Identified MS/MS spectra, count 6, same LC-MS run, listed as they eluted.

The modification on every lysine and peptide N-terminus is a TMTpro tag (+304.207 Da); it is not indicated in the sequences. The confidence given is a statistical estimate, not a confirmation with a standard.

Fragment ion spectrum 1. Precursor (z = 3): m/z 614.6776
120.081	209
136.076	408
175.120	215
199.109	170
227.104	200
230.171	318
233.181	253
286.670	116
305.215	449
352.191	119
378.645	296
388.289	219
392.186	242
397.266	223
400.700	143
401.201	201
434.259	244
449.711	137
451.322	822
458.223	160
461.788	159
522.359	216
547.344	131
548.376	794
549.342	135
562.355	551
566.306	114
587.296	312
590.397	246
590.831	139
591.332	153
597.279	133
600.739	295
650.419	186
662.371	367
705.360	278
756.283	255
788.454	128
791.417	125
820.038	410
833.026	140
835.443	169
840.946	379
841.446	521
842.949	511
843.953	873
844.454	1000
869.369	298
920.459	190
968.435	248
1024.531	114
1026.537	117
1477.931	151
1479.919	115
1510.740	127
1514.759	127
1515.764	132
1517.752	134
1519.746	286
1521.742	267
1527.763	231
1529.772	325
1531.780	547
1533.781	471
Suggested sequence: ELDEEESVRK
Reliability: highly likely, 90%
Peak labels: 451.322 y1+, 397.266 y4++, 461.788 y5++, 590.831 y7++, 434.259 b1+, 547.344 b2+, 662.371 b3+, 791.417 b4+, 920.459 b5+, 590.397 y2-NH3+, 305.215 cleaved tag, 591.332 y7++ isotope

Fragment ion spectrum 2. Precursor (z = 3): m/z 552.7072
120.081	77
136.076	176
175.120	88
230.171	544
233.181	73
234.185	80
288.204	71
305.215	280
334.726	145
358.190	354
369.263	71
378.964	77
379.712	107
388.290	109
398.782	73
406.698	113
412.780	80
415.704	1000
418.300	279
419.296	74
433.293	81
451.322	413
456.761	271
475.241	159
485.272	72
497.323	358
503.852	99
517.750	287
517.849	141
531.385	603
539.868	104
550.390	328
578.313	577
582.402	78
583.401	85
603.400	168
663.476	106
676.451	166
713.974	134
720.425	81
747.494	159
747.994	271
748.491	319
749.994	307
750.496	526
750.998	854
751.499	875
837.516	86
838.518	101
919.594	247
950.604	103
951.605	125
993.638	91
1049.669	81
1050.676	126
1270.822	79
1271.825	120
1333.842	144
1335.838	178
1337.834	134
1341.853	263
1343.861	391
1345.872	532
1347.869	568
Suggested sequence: KGAQIVK
Reliability: highly likely, 90%
Peak labels: 451.322 y1+, 550.390 y2+, 663.476 y3+, 919.594 y6+, 369.263 b1++, 433.293 b3++, 993.638 b4+, 497.323 b4++, 603.400 b6++, 305.215 cleaved tag

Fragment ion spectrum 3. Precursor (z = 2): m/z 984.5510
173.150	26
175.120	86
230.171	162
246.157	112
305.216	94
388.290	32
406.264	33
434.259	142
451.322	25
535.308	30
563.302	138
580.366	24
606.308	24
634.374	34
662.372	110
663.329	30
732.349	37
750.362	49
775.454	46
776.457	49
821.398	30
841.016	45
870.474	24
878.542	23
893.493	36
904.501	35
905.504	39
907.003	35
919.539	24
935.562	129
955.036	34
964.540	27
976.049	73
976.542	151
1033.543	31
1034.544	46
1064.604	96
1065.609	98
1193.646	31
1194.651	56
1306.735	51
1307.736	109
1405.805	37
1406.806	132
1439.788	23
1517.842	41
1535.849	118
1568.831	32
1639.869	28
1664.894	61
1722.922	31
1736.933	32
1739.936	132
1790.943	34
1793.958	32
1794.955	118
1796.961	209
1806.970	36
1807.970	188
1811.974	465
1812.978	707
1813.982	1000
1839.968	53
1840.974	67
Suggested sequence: EEVLEEGAKEAR
Reliability: almost certain, 99%
Peak labels: 175.120 y1+, 246.157 y2+, 878.542 y5+, 935.562 y6+, 1064.604 y7+, 1193.646 y8+, 1306.735 y9+, 1405.805 y10+, 434.259 b1+, 563.302 b2+, 662.372 b3+, 775.454 b4+, 904.501 b5+, 1033.543 b6+, 406.264 a1+, 535.308 a2+, 634.374 a3+, 305.216 cleaved tag, 905.504 b5+ isotope, 1065.609 y7+ isotope

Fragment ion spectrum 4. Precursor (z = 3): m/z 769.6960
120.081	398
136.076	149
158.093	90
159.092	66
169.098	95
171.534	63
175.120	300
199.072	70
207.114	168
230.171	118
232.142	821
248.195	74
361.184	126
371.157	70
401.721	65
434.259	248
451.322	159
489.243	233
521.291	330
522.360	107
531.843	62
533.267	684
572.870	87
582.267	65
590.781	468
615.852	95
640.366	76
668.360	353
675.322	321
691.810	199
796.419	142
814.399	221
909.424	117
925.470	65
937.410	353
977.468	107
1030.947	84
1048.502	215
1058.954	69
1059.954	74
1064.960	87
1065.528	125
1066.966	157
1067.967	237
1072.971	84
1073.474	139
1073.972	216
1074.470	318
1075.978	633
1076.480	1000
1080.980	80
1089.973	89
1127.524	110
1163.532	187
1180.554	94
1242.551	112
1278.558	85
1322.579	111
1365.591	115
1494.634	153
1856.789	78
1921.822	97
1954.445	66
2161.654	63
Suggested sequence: ESFQESDDAYRWQEGR
Reliability: almost certain, 99%
Peak labels: 175.120 y1+, 232.142 y2+, 361.184 y3+, 489.243 y4+, 675.322 y5+, 1065.528 y8+, 533.267 y8++, 1180.554 y9+, 590.781 y9++, 691.810 y11++, 937.410 y15++, 434.259 b1+, 521.291 b2+, 668.360 b3+, 796.419 b4+, 925.470 b5+, 1127.524 b7+, 1242.551 b8+, 158.093 y1-NH3+, 814.399 y6-NH3+, 977.468 y7-NH3+, 1048.502 y8-NH3+, 1163.532 y9-NH3+, 582.267 y9-NH3++, 1278.558 y10-NH3+, 1365.591 y11-NH3+, 1494.634 y12-NH3+, 1856.789 y15-NH3+, 640.366 a3+, 120.081 imm(F), 136.076 imm(Y), 159.092 imm(W)

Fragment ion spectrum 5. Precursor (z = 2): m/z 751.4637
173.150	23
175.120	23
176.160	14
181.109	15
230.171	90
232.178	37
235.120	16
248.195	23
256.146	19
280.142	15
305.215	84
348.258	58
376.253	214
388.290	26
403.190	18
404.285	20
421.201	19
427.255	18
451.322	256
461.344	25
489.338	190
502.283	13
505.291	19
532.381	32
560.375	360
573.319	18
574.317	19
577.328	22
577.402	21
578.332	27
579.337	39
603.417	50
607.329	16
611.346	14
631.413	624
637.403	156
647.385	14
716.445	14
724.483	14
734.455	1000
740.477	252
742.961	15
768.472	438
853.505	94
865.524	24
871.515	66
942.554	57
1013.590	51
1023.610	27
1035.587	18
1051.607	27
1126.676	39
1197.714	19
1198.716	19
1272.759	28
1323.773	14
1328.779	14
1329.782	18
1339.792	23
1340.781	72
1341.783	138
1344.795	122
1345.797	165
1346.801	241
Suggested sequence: ALAAHPWK
Reliability: almost certain, 99%
Peak labels: 451.322 y1+, 637.403 y2+, 734.455 y3+, 871.515 y4+, 942.554 y5+, 1013.590 y6+, 1126.676 y7+, 376.253 b1+, 489.338 b2+, 560.375 b3+, 631.413 b4+, 768.472 b5+, 865.524 b6+, 1051.607 b7+, 716.445 y3-H2O+, 853.505 y4-H2O+, 348.258 a1+, 461.344 a2+, 532.381 a3+, 603.417 a4+, 740.477 a5+, 1023.610 a7+, 235.120 internal HP, 280.142 internal AAH, 421.201 internal HPW, 305.215 cleaved tag

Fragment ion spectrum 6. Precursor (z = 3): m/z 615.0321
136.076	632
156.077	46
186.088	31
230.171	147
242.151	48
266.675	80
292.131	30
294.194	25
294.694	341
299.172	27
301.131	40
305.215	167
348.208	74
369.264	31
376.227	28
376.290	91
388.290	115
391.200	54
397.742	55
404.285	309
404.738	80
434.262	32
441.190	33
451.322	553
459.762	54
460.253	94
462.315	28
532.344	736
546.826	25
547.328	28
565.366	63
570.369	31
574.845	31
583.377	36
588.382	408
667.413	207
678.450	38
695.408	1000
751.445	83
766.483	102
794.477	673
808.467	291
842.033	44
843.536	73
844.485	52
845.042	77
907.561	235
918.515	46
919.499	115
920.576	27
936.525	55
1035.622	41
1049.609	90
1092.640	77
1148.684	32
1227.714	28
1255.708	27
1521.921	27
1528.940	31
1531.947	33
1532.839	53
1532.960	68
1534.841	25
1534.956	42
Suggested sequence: VQYVIQGYHK
Reliability: almost certain, 99%
Peak labels: 451.322 y1+, 588.382 y2+, 294.694 y2++, 751.445 y3+, 376.227 y3++, 808.467 y4+, 404.738 y4++, 936.525 y5+, 1049.609 y6+, 1148.684 y7+, 574.845 y7++, 404.285 b1+, 532.344 b2+, 695.408 b3+, 794.477 b4+, 907.561 b5+, 1035.622 b6+, 1092.640 b7+, 1255.708 b8+, 570.369 y2-H2O+, 919.499 y5-NH3+, 460.253 y5-NH3++, 376.290 a1+, 667.413 a3+, 766.483 a4+, 1227.714 a8+, 186.088 internal QG, 242.151 internal IQ, 292.131 internal QY, 299.172 internal IQG, 301.131 internal YH, 391.200 internal QYV, 136.076 imm(Y), 305.215 cleaved tag

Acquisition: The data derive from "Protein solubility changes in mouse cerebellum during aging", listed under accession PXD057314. In terms of species, the sample is from Mus musculus. The study examines how protein solubility in mouse cerebellum changes with age, profiling soluble and insoluble (insolubilome) tissue fractions. Samples were pooled in one 18-plex TMT set, and each run is one basic pH reverse phase fraction of that pooled mix. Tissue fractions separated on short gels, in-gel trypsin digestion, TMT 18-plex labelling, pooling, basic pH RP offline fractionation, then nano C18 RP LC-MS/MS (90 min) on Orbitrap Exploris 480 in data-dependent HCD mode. The sample: run type: fraction series; material: cerebellum; fraction: 30. The digesting enzyme was trypsin. Mass spectrometer: Orbitrap Exploris 480. Fragmentation method: HCD.